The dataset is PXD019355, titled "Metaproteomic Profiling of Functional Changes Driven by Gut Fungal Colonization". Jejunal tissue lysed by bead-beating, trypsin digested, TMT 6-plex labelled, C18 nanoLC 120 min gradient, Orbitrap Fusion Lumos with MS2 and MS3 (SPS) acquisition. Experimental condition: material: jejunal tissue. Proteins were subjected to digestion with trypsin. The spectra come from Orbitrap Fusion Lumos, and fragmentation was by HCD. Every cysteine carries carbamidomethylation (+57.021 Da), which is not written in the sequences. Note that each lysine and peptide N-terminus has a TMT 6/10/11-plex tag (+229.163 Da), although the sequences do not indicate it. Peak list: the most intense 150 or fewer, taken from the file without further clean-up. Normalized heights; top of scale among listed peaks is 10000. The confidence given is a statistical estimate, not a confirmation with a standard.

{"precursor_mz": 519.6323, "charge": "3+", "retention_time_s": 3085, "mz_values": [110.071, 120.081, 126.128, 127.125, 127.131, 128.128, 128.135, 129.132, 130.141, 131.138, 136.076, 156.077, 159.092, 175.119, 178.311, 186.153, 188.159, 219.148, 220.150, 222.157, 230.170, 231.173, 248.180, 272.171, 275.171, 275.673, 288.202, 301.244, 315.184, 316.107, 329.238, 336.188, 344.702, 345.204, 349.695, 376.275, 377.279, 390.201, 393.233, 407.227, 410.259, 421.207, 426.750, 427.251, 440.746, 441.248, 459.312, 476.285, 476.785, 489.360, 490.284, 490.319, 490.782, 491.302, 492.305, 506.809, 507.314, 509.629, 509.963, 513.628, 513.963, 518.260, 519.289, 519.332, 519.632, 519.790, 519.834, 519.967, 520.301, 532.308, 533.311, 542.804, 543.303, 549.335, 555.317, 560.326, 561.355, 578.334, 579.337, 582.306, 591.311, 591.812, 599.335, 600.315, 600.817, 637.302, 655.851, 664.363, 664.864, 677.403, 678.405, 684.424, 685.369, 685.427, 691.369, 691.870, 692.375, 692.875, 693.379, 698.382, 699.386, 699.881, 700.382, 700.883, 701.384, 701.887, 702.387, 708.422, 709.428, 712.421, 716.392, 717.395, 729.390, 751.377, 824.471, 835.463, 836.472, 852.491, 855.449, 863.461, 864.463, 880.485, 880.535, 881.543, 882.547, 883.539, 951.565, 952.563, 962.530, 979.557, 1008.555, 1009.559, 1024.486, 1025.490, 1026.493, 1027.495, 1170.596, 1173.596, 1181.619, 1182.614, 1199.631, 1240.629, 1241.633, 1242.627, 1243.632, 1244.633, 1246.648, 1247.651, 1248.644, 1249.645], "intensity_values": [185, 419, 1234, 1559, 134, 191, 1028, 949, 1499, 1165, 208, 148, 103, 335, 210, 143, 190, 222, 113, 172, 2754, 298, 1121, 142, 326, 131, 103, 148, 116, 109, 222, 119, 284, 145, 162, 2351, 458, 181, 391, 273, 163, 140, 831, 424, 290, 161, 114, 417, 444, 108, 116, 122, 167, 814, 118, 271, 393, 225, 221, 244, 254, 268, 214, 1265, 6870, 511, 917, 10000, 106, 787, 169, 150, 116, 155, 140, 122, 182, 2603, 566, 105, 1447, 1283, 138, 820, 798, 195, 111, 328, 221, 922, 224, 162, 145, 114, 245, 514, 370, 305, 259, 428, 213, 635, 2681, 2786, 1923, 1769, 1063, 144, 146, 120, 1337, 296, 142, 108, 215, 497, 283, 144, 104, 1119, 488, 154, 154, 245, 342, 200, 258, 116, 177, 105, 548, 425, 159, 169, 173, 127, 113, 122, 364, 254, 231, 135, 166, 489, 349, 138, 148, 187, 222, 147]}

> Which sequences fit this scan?
YRPSFVSDK
Confidence: near certain, 99%

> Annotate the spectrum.
y1 +K at 376.275; y2 +D at 491.302; y3 +S at 578.334; y4 +V at 677.403; y5 +F at 824.471; y7 +PS at 1008.555; b1 +Y at 393.233; b2 +R at 549.335; b2 2+ at 275.171; b5 +PSF at 880.485; b5 2+ at 440.746; b6 +V at 979.557; b6 2+ at 490.284; b8 +SD at 1181.619; b8 2+ at 591.311; y3-H2O at 560.326; b2-NH3 at 532.308; b3-NH3 2+ at 315.184; b4-NH3 at 716.392; b5-NH3 at 863.461; b6-NH3 at 962.530; b8-H2O 2+ at 582.306; a5 at 852.491; a6 at 951.565; prec-H2O 3+ at 513.628; prec 3+ at 519.632; internal-SFVS at 421.207; internal-PSFVS at 518.260; imm F at 120.081; imm Y at 136.076; intact tag at 230.170; tag reporter at 126.128; tag reporter at 127.125; tag reporter at 127.131; tag reporter at 128.128; tag reporter at 128.135; tag reporter at 129.132; tag reporter at 130.141; tag reporter at 131.138; intact tag isotope at 231.173; b2 2+ isotope at 275.673; y1 isotope at 377.279; b5 2+ isotope at 441.248; y2 isotope at 492.305; prec-H2O 3+ isotope at 513.963; prec 3+ isotope at 519.967; prec 3+ 2nd isotope at 520.301; b2-NH3 isotope at 533.311; y3 isotope at 579.337; b8 2+ isotope at 591.812; y4 isotope at 678.405; b4-NH3 isotope at 717.395; b5-NH3 isotope at 864.463; a6 isotope at 952.563; y7 isotope at 1009.559; b8 isotope at 1182.614

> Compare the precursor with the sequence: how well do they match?
Using the theoretical m/z of 519.6328, one obtains an error of -0.9 ppm.

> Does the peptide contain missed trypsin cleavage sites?
No missed sites.

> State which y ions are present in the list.
y1, y2, y3, y4, y5 and y7.